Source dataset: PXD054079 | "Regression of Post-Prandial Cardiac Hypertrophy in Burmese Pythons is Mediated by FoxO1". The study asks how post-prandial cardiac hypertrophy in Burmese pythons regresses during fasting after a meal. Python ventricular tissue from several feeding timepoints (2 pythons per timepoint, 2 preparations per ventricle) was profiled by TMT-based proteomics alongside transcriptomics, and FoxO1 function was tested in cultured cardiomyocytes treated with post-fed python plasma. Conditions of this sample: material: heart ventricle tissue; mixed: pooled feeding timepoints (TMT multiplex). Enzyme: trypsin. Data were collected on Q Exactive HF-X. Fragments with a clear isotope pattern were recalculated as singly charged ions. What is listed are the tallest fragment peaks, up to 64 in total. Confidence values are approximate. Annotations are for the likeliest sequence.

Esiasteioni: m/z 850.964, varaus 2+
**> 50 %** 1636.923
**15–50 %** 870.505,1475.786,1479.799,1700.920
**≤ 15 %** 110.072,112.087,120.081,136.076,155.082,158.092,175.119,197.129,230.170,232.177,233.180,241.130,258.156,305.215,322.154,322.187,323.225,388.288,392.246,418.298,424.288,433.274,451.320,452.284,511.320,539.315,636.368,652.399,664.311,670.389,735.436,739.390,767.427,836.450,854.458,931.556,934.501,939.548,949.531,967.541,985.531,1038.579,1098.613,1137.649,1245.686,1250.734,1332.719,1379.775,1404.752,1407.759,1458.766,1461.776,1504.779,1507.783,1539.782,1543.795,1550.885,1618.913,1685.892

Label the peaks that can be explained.
y1: 175.119
y2: 322.154
y8: 934.501
b1: 392.246
b2: 539.315
b3: 652.399
b4: 767.427
b5: 854.458
b6: 967.541
b7: 1038.579
b8: 1137.649
b9: 1250.734
b10: 1379.775
y1-NH3: 158.092
y2-CH4SO: 258.156
y6-CH4SO: 670.389
y8-CH4SO: 870.505
y9-CH4SO: 985.531
y10-CH4SO: 1098.613
y11-CH4SO: 1245.686
b5-H2O: 836.450
b6-H2O: 949.531
a2: 511.320
a6: 939.548
prec: 1700.920
Imm-R-NH3: 112.087
Imm-F: 120.081
cleaved tag: 305.215

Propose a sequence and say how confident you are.
(+304.21)-SFIDSIAVLEM(+15.99)R (confidence 99%)

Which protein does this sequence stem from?
Titin (TTN, A0A9F5I8Y1), residues 5024 to 5035.